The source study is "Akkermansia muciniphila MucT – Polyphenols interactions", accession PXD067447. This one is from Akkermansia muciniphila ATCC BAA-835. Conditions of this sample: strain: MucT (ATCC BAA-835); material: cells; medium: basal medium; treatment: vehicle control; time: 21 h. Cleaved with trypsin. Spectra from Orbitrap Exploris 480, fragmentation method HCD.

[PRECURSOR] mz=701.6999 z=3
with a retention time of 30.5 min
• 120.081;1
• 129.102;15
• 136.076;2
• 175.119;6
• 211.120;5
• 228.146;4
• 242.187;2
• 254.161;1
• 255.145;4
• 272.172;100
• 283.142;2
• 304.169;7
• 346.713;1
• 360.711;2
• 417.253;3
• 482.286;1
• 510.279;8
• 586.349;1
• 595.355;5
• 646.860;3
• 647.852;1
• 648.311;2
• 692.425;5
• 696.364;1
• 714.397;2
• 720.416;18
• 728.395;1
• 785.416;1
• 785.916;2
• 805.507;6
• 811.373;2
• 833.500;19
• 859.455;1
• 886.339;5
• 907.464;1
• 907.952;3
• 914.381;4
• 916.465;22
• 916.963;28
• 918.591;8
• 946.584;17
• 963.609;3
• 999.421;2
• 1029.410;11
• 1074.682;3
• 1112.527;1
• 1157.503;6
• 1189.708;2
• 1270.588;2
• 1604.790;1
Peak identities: y_1 +R at 175.12; y_2 +P at 272.17; y_5 +NFD at 648.31; y_6 +Y at 811.37; y_7 +C at 914.38; y_8 +D at 1029.41; y_9 +K at 1157.50; y_10 +L at 1270.59; b_2 +AR at 228.15; b_6 at 510.28; b_7++ +P at 304.17; b_8 +I at 720.42; b_8++ at 360.71; b_9 +L at 833.50; b_9++ at 417.25; b_10 +L at 946.58; b_11 +K at 1074.68; b_12 +D at 1189.71; b_12++ at 595.36; b_13++ +C at 646.86; b_14++ +Y at 728.40; b_15++ +N at 785.42; b_17++ +FD at 916.47; y_2-H2O at 254.16; y_2-NH3 at 255.15; b_2-NH3 at 211.12; b_12-H2O++ at 586.35; b_17-H2O++ at 907.46; b_17-NH3++ at 907.95; a_6 at 482.29; a_8 at 692.43; a_9 at 805.51; a_10 at 918.59; LK internal at 242.19; PGGA internal at 283.14; imm. F at 120.08; imm. Y at 136.08; b_15++ isotope at 785.92; b_17++ isotope at 916.96
Putative IDs:
1. ARPGGAPILLKDCYNFDPR | firm, 99%
PTMs: none; Formula: C94H147N27O26S; Explained intensity: 90%; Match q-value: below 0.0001; Protein match: beta-N-acetylhexosaminidase (Amuc_1032, B2UQX3); Residues: 389-407; Protein's organism: Akkermansia muciniphila; Measured neutral mass: 2102.078 Da; Residues the ladder does not order: A1-R2, P3-A6, F16-D17